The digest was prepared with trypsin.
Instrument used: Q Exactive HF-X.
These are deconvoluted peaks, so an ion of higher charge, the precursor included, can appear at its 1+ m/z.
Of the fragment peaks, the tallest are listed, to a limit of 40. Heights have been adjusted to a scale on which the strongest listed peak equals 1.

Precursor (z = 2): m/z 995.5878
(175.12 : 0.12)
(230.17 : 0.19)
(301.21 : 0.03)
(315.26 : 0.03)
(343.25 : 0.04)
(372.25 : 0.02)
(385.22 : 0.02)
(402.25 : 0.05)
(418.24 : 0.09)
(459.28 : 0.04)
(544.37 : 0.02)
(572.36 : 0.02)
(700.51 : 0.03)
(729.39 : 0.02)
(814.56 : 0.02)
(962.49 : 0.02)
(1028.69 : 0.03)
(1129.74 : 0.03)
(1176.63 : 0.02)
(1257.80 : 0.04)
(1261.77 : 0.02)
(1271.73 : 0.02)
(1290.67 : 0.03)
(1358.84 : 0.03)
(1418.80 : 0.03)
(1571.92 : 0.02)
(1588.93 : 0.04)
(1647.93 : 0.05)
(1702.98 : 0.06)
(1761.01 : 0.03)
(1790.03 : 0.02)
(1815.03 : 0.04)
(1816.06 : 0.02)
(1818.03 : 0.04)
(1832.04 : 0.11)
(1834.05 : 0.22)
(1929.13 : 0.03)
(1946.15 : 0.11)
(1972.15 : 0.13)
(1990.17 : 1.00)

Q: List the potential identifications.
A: [TMT6plex]-LK[TMT6plex]NTLTQTTENLR, probability 99%

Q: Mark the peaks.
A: 175.12 = y1, 402.25 = y3, 962.49 = y8, 1176.63 = y10, 1290.67 = y11, 1647.93 = y12, 343.25 = b1, 700.51 = b2, 814.56 = b3, 1028.69 = b5, 1129.74 = b6, 1257.80 = b7, 1358.84 = b8, 1588.93 = b10, 1702.98 = b11, 1816.06 = b12, 385.22 = y3-NH3, 1571.92 = b10-NH3, 315.26 = a1, 1990.17 = parent, 230.17 = tag ion

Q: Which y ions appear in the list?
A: y1, y3, y8, y10, y11 and y12.

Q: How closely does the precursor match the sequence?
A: The theoretical value, m/z 995.5885, yields a relative error of -0.7 ppm.